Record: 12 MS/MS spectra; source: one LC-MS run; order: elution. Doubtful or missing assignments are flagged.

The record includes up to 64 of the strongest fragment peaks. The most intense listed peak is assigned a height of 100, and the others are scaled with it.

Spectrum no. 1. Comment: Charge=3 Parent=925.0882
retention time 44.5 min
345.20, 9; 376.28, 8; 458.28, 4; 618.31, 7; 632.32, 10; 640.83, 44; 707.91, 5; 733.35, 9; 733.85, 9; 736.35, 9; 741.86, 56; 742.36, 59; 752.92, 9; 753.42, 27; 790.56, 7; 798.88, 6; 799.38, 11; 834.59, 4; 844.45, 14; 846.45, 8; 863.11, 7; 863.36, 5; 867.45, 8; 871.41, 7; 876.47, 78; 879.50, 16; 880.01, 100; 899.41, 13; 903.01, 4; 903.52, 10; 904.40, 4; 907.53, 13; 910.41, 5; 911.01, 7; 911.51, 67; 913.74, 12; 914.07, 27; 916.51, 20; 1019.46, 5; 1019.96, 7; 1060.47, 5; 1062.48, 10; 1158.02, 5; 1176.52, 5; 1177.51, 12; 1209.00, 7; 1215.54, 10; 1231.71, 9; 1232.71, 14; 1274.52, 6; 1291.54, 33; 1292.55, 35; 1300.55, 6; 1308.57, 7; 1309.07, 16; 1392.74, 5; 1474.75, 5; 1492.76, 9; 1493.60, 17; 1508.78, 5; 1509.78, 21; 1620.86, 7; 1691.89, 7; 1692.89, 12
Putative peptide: (tmt)-DNNYYYNN(deam)SDNNNYNERK(tmt) (about even) or (tmt)-DNNYYYN(deam)NSDNNNYNERK(tmt) (about even)
Taxon: Plasmodium falciparum
Marked peaks under the best match: y1 (376.28), y8 2+ (640.83), y10 2+ (741.86), y11 2+ (799.38), y14 2+ (1019.46), y16 2+ (1158.02), b1 (345.20), b4 (736.35), b5 (899.41), b6 (1062.48), b7 (1176.52), b8 (1291.54), b10 (1493.60), y8-NH3 2+ (632.32), y10-NH3 2+ (733.35), b8-NH3 (1274.52), a5 (871.41), y10-NH3 2+ M+1 (733.85), y10 2+ M+1 (742.36), y14 2+ M+1 (1019.96), b8 M+1 (1292.55)

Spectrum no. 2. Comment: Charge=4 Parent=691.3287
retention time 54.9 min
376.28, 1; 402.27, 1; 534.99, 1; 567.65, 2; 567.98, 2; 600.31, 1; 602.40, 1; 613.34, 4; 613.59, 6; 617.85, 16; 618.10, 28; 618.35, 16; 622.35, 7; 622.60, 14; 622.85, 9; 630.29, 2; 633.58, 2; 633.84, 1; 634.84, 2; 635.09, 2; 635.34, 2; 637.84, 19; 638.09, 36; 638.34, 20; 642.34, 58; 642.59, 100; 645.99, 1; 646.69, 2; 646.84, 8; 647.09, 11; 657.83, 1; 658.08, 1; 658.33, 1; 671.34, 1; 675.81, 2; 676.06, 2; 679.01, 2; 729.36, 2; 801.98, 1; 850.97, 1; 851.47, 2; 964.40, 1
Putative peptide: (tmt)-DES(ph)SVHS(ph)FNS(ph)SRLNK(tmt)K(tmt) (less likely) or (tmt)-DESS(ph)VHS(ph)FNS(ph)SRLNK(tmt)K(tmt) (less likely) or (tmt)-DES(ph)SVHS(ph)FNSS(ph)RLNK(tmt)K(tmt) (less likely)
Marked peaks under the best match: y1 (376.28), y6 2+ (602.40), y10 3+ (600.31), y11 3+ (645.99), y12 3+ (679.01), b6 (964.40), y10-H3PO4 2+ (850.97), b4-H3PO4 (630.29), b5-H3PO4 (729.36), y10-H3PO4 2+ M+1 (851.47)

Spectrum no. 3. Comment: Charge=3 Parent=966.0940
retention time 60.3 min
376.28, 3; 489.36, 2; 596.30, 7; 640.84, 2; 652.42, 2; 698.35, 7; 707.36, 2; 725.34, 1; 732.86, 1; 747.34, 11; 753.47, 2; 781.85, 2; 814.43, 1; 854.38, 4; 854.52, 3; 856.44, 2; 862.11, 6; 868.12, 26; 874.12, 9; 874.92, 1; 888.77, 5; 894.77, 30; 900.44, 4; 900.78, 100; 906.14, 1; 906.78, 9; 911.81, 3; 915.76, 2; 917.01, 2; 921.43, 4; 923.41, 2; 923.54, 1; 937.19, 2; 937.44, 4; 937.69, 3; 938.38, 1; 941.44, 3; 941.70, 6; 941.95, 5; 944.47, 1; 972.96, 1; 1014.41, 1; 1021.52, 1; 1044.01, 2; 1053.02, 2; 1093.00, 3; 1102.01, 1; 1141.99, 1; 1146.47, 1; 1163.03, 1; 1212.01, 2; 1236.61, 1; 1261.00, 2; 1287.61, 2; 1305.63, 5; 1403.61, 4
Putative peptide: (tmt)-HNDEES(ph)K(tmt)DS(ph)TNS(ph)TTYIK(tmt) (highly likely)
Modified residues: a TMT 6/10/11-plex tag on the N-terminus, phosphorylation on S6, a TMT 6/10/11-plex tag on K7, phosphorylation on S9, phosphorylation on S12 and a TMT 6/10/11-plex tag on K17
Cleavages seen: 11 of 16
Taxon: Plasmodium falciparum
Residues whose order the peaks leave open: H1-D3, S6-D8, T10-N11
Marked peaks: y1 (376.28), y2 (489.36), y3 (652.42), y4 (753.47), y5 (854.52), y6 (1021.52), y8 (1236.61), y9 (1403.61), b3 (596.30), b4 (725.34), b5 (854.38), b8 2+ (747.34), b11 2+ (938.38), b16 2+ (1261.00), y6-H3PO4 (923.54), y9-H3PO4 (1305.63), y12-H3PO4 2+ (972.96), y14-H3PO4 2+ (1102.01), y14-H2O 2+ (1141.99), b6-H3PO4 (923.41), b7-H3PO4 2+ (640.84), b8-H3PO4 2+ (698.35), b9-H3PO4 2+ (781.85), b16-H3PO4 2+ (1212.01)

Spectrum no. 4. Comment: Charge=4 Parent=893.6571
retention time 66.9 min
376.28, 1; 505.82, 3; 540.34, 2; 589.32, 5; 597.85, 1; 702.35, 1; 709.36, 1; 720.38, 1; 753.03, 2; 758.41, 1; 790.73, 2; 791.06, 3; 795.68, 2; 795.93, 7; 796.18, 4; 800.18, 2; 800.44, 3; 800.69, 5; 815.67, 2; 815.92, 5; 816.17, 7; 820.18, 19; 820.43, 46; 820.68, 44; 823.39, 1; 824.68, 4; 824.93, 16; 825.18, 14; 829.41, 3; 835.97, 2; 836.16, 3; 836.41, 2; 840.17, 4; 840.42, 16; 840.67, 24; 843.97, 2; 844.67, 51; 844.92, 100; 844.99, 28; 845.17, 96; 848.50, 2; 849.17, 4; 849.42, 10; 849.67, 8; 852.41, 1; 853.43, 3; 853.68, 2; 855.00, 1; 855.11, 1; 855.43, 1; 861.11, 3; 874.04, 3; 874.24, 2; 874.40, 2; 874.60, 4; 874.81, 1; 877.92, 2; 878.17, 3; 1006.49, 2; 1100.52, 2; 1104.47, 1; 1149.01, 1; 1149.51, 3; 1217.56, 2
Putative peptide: (tmt)-NNNHLS(ph)DIS(ph)QNS(ph)K(tmt)EDS(ph)NK(tmt)YK(tmt) (more likely than not)
Marked peaks: y1 (376.28), y4 2+ (505.82), y5 2+ (589.32), y13 3+ (823.39), b4 (709.36), b7 (1104.47), b8 (1217.56), y5-H3PO4 2+ (540.34), y6-H3PO4 2+ (597.85), y7-H2O 2+ (702.35), b7-H3PO4 (1006.49), b15-H3PO4 2+ (1149.01), b15-H3PO4 2+ M+1 (1149.51)

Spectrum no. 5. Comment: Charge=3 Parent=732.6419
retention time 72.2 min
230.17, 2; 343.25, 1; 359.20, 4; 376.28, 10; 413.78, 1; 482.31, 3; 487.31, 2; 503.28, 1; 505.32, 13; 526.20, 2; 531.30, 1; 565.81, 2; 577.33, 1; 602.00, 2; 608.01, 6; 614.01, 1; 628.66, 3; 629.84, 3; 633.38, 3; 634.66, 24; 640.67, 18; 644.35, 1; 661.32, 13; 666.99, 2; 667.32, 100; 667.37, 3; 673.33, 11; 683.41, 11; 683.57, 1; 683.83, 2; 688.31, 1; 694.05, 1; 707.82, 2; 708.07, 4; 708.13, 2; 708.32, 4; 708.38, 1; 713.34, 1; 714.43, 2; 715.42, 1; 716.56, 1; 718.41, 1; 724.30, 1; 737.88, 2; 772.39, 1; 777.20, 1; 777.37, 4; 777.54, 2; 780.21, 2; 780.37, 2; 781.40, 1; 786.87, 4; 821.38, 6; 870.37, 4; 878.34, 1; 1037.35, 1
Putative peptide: (tmt)-LGK(tmt)S(ph)HS(ph)QS(ph)FS(ph)PSR (highly likely)
Modified residues: a TMT 6/10/11-plex tag on the N-terminus, a TMT 6/10/11-plex tag on K3, phosphorylation on S4, phosphorylation on S6, phosphorylation on S8 and phosphorylation on S10
Cleavages seen: 4 of 12
Taxon: Plasmodium falciparum
Residues whose order the peaks leave open: G2-H5, S6-F9, P11-R13
Marked peaks: y3 (359.20), y4 (526.20), b1 (343.25), b5 2+ (531.30), y8-H3PO4 (1037.35), y12-H3PO4 2+ (878.34), b4-H3PO4 2+ (413.78), b5-H3PO4 2+ (482.31), b6-H3PO4 2+ (565.81), b7-H3PO4 2+ (629.84), b8-H3PO4 2+ (713.34), b9-H3PO4 2+ (786.87), b10-H3PO4 2+ (870.37), cleaved tag (230.17)

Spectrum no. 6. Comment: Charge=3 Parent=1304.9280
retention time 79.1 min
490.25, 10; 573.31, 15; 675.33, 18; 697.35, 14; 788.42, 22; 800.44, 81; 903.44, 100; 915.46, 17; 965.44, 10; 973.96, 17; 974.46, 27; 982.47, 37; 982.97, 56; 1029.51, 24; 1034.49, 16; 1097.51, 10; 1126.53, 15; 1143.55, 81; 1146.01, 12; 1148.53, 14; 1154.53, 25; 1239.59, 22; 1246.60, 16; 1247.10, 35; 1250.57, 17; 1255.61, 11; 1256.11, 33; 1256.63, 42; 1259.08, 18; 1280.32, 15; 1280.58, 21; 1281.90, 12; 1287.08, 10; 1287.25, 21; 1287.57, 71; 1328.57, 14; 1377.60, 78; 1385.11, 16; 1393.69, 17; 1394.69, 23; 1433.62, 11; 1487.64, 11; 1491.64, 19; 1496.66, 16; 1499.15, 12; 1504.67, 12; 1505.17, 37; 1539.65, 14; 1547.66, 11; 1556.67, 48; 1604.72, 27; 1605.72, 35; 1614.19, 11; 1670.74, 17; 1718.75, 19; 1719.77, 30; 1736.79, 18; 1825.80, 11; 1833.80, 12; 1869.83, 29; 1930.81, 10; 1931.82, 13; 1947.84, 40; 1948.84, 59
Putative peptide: (tmt)-MEANLDMNNDNINNDNINNDHLNNDNINNVAR as its M+2 isotope (more likely than not) or (tmt)-MEANLDMNNDNINN(deam)DNINNDHLNNDNINNVAR as its M+1 isotope (less likely)
Taxon: Plasmodium falciparum
Marked peaks under the best match: y5 (573.31), y7 (800.44), y8 (915.46), y9 (1029.51), y10 (1143.55), y11 (1256.63), y12 (1393.69), y12 2+ (697.35), y15 (1736.79), y17 2+ (982.47), y26 2+ (1504.67), b2 (490.25), b4 (675.33), b5 (788.42), b6 (903.44), b7 (1034.49), b8 (1148.53), b10 (1377.60), b11 (1491.64), b12 (1604.72), b15 (1947.84), y10-NH3 (1126.53), y15-NH3 (1719.77), y17-NH3 2+ (973.96), y22-NH3 2+ (1259.08), b15-NH3 (1930.81), b25-NH3 2+ (1547.66), y17-NH3 2+ M+1 (974.46), y17 2+ M+1 (982.97), y12 M+1 (1394.69), y26 2+ M+1 (1505.17), b12 M+1 (1605.72), b15-NH3 M+1 (1931.82), b15 M+1 (1948.84)

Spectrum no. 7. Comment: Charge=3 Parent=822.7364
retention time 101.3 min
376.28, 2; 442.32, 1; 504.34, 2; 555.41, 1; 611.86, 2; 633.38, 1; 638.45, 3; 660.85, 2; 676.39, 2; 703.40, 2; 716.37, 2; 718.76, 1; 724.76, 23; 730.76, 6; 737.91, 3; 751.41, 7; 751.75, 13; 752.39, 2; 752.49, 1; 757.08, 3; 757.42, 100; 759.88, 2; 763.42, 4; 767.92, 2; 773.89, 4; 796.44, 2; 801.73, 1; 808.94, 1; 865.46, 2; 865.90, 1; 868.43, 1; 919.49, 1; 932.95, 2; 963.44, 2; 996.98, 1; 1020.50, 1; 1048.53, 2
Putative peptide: (tmt)-VILT(ph)NS(ph)EK(tmt)S(ph)YEQK(tmt) (almost certain)
Modified residues: a TMT 6/10/11-plex tag on the N-terminus, phosphorylation on T4, phosphorylation on S6, a TMT 6/10/11-plex tag on K8, phosphorylation on S9 and a TMT 6/10/11-plex tag on K13
Cleavages seen: 9 of 12
Taxon: Plasmodium falciparum
Residues whose order the peaks leave open: V1-I2, N5-E7
Marked peaks: y1 (376.28), y2 (504.34), y3 (633.38), y4 (796.44), y5 (963.44), y6 2+ (660.85), y9 2+ (865.90), b2 (442.32), b3 (555.41), b8 2+ (752.39), y5-H3PO4 (865.46), y6-H3PO4 2+ (611.86), y7-H3PO4 2+ (676.39), y7-H2O 2+ (716.37), y8-H3PO4 2+ (759.88), y12-H3PO4 2+ (1020.50), b4-H3PO4 (638.45), b5-H3PO4 (752.49), b6-H3PO4 (919.49), b7-H3PO4 (1048.53), b8-H3PO4 2+ (703.40), b10-H3PO4 2+ (868.43), b11-H3PO4 2+ (932.95), b12-H3PO4 2+ (996.98)

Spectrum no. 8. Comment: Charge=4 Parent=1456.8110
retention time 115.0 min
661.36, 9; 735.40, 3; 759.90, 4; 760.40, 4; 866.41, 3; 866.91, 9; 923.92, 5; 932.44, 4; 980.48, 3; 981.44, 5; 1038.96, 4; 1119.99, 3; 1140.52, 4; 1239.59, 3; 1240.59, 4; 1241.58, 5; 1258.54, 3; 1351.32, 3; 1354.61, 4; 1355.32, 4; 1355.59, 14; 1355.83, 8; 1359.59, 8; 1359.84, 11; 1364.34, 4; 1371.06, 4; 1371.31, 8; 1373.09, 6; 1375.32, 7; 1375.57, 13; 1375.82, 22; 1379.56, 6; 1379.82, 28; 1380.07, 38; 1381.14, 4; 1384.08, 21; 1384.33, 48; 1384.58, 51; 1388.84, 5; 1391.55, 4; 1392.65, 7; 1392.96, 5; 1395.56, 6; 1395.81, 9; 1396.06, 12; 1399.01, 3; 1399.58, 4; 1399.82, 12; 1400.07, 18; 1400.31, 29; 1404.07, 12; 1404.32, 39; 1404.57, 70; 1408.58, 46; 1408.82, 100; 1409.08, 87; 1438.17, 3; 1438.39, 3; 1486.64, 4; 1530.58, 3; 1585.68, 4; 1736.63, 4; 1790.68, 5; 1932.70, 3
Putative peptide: (tmt)-NDNIK(tmt)YDNT(ph)DDDNYNYNNINNT(ph)S(ph)NDES(ph)EHMDDVC(cam)NMNNMK(tmt) (more likely than not) or (tmt)-NDNIK(tmt)YDNT(ph)DDDNYNY(ph)NNINNTS(ph)NDES(ph)EHMDDVC(cam)NMNNMK(tmt) (less likely)
Marked peaks under the best match: y4 (735.40), y6 (980.48), y7 (1140.52), y8 (1239.59), y9 (1354.61), y25 2+ (1736.63), b7 2+ (661.36), b10 2+ (866.41), b11 2+ (923.92), b12 2+ (981.44), b14 2+ (1119.99), b16 2+ (1258.54), b9-H3PO4 2+ (759.90), b12-H3PO4 2+ (932.44), b9-H3PO4 2+ M+1 (760.40), y8 M+1 (1240.59), y8 M+2 (1241.58)

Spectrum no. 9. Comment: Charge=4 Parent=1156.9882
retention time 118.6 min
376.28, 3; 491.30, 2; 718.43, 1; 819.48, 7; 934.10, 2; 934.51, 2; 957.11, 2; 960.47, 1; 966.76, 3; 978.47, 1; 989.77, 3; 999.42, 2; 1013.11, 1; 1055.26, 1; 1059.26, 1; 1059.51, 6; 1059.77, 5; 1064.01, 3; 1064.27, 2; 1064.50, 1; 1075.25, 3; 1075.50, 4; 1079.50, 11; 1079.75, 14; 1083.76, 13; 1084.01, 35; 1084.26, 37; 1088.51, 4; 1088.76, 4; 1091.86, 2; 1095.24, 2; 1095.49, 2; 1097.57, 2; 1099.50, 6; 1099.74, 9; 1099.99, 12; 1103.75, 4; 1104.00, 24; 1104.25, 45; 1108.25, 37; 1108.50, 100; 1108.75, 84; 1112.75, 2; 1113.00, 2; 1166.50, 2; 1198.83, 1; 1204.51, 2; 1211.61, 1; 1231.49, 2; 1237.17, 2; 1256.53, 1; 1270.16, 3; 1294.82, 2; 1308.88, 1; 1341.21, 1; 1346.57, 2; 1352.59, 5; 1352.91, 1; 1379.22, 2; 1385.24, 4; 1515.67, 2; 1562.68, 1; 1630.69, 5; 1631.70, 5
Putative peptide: (tmt)-NYNVEENMEYDS(ph)LNNFS(ph)RK(tmt)S(ph)NS(ph)NYDTNIDK(tmt) (more likely than not)
Marked peaks: y1 (376.28), y2 (491.30), y4 (718.43), y5 (819.48), y6 (934.51), y7 (1097.57), y8 (1211.61), b6 (978.47), b10 (1515.67), b11 (1630.69), b6-H2O (960.47), b7-NH3 (1075.50), b11 M+1 (1631.70)

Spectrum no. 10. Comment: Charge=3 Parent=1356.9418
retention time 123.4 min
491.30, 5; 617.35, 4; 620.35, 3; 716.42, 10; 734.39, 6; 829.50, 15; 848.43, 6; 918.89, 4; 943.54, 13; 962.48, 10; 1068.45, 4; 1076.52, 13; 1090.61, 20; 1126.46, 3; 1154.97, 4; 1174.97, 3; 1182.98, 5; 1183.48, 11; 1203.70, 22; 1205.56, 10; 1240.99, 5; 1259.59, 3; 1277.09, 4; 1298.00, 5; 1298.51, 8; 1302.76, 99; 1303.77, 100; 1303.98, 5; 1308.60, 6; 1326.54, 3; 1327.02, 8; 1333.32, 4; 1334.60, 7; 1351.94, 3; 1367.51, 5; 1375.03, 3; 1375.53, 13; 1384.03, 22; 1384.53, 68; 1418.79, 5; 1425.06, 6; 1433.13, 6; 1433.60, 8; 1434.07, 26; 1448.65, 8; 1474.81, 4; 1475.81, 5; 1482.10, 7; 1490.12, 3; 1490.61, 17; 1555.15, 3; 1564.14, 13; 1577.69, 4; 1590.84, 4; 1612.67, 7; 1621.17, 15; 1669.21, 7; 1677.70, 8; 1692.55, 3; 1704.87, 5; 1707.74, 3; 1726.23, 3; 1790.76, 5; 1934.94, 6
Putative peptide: (tmt)-SATQVLNFLVN(deam)GDDGGDGNEEEENEENNNNEDK(tmt) (highly likely)
Modified residues: a TMT 6/10/11-plex tag on the N-terminus, deamidation on N11 and a TMT 6/10/11-plex tag on K33
Cleavages seen: 21 of 32
Taxon: Plasmodium falciparum
Residues whose order the peaks leave open: S1-T3, N11-G12, G15-D17, G18-E22, D32-K33
Marked peaks: y2 (491.30), y3 (620.35), y4 (734.39), y5 (848.43), y6 (962.48), y7 (1076.52), y8 (1205.56), y9 (1334.60), y10 (1448.65), y11 (1577.69), y16 2+ (1068.45), y19 2+ (1182.98), y21 2+ (1298.00), y23 2+ (1384.03), y25 2+ (1490.12), y30 2+ (1790.76), b4 (617.35), b5 (716.42), b6 (829.50), b7 (943.54), b8 (1090.61), b9 (1203.70), b10 (1302.76), b12 (1474.81), b14 (1704.87), y23-H2O 2+ (1375.03), y23-NH3 2+ (1375.53), y24-NH3 2+ (1425.06), y19 2+ M+1 (1183.48), y21 2+ M+1 (1298.51), b10 M+1 (1303.77), y23 2+ M+1 (1384.53), b12 M+1 (1475.81)

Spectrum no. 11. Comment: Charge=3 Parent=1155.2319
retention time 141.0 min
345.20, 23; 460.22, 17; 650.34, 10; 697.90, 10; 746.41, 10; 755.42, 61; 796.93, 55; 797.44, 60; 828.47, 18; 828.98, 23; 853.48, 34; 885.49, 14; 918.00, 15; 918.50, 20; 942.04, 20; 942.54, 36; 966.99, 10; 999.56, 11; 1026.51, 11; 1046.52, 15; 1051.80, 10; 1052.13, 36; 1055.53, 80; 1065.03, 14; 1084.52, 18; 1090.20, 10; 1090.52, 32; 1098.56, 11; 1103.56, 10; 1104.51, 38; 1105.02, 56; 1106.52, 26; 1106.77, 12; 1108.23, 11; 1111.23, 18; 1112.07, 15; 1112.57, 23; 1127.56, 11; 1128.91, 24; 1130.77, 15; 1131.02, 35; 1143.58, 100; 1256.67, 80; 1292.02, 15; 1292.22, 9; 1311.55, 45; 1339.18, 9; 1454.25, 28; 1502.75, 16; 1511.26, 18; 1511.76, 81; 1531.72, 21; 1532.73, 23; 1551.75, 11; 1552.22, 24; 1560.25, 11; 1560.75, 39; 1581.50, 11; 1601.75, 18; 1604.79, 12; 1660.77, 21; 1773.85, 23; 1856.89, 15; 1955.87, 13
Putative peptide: (tmt)-N(deam)DVTYTK(tmt)LDT(ph)IEC(cam)DIPINEELSWR (highly likely)
Modified residues: a TMT 6/10/11-plex tag on the N-terminus, deamidation on N1, a TMT 6/10/11-plex tag on K7, phosphorylation on T10 and carbamidomethylation on C13
Cleavages seen: 10 of 23
Taxon: Plasmodium falciparum
Residues whose order the peaks leave open: V3-L8, C13-D14, I17-R24
Marked peaks: y8 (1046.52), y9 (1143.58), y10 (1256.67), y12 (1531.72), y13 (1660.77), y14 (1773.85), y23 2+ (1560.25), b1 (345.20), b2 (460.22), b8 2+ (697.90), b9 2+ (755.42), b12 2+ (966.99), b14 2+ (1104.51), y15-H3PO4 (1856.89), y23-H3PO4 2+ (1511.26), y23-NH3 2+ (1551.75), b9-H2O 2+ (746.41), b10-H3PO4 2+ (796.93), b11-H3PO4 2+ (853.48), b12-H3PO4 2+ (918.00), b14-H3PO4 2+ (1055.53), b15-H3PO4 2+ (1112.07), b10-H3PO4 2+ M+1 (797.44), b12-H3PO4 2+ M+1 (918.50), b14 2+ M+1 (1105.02), b15-H3PO4 2+ M+1 (1112.57), y12 M+1 (1532.73), y23 2+ M+1 (1560.75)

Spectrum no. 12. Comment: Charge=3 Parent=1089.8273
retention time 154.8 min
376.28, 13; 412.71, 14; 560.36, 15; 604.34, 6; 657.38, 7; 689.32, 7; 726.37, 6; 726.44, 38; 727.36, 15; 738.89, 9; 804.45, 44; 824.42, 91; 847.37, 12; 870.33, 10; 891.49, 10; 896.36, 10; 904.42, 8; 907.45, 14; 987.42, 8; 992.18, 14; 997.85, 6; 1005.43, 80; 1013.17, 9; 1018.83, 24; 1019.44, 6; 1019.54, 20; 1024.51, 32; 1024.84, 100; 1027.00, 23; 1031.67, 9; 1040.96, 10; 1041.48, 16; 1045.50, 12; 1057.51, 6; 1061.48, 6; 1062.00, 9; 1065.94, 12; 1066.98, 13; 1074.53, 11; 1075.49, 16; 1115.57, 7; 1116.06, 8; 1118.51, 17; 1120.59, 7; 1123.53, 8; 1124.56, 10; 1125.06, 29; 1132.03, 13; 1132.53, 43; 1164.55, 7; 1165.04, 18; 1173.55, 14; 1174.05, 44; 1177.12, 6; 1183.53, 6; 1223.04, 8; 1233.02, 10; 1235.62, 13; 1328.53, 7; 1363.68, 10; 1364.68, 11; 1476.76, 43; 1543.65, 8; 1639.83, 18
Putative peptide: (tmt)-LNM(ox)SLSQTDQIYDS(ph)DLLT(ph)PS(ph)PSK(tmt) (highly likely)
Modified residues: a TMT 6/10/11-plex tag on the N-terminus, oxidation on M3, phosphorylation on S14, phosphorylation on T18, phosphorylation on S20 and a TMT 6/10/11-plex tag on K23
Cleavages seen: 15 of 22
Taxon: Plasmodium falciparum
Residues whose order the peaks leave open: L1-M3, S4-L5, D13-L16, P21-S22
Marked peaks: y1 (376.28), y3 (560.36), y4 (727.36), y5 (824.42), y5 2+ (412.71), y6 (1005.43), y7 (1118.51), y12 2+ (896.36), b3 (604.34), b5 (804.45), b6 (891.49), b7 (1019.54), b8 (1120.59), b9 (1235.62), b10 (1363.68), b11 (1476.76), b12 (1639.83), y5-H3PO4 (726.44), y6-H3PO4 (907.45), y6-H2O (987.42), y12-H3PO4 2+ (847.37), y15-NH3 2+ (1065.94), y18-H3PO4 2+ (1183.53), b10 M+1 (1364.68)

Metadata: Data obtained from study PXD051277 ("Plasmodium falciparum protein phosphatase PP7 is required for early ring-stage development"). This sample is of Plasmodium falciparum 3D7 origin. Recorded for this sample: strain: 3D7 DiCre PP7-HA:loxP; material: schizonts (saponin-lysed parasite pellet); medium: RPMI 1640 with Albumax II in human erythrocytes; extract: SMOAC phosphopeptide enrichment, basic reversed-phase fractionation; tmt channels: vehicle (DMSO) vs rapamycin-induced PP7 disruption, 5 each; fraction: fraction 4. Proteins were subjected to digestion with trypsin. The instrument was Orbitrap Eclipse, and the fragmentation method was CID.